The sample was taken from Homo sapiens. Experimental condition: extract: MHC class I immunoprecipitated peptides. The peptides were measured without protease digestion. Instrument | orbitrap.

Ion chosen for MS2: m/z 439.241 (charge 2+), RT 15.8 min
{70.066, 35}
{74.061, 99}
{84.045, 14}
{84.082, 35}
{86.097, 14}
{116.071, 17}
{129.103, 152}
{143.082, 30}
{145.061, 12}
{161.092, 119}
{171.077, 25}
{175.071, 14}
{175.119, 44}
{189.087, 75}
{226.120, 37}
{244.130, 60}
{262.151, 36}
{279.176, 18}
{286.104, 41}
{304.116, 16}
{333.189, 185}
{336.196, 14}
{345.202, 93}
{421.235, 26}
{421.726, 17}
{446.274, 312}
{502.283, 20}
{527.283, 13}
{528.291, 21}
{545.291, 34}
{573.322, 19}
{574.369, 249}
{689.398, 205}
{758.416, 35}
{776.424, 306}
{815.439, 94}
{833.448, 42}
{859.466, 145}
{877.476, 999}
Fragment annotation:
  74.06 a1
  84.08 imm(K-17)
  86.10 imm(L/I)
  161.09 a2
  171.08 b2-18
  175.12 y1
  189.09 b2
  244.13 DK internal
  262.15 y2
  279.18 y5-17^2+
  286.10 b3-18
  304.12 b3
  333.19 y3
  336.20 y6-18^2+
  345.20 y6^2+
  446.27 y4
  527.28 b5-18
  545.29 b5
  574.37 y5
  689.40 y6
  758.42 y7-18
  776.42 y7
  877.48 p
Top hit: TSDKLASR
P(correct): 99%
PTMs: none
Monoisotopic mass: 876.4665 Da
Explained intensity: 81%
Bonds covered: 7 of 7
Source protein: TP53-binding protein 1 (TP53BP1, Q12888)
Protein positions: 1741-1748
Taxon: Homo sapiens
Observed mass: 876.467 Da
Stretches of unproven order: none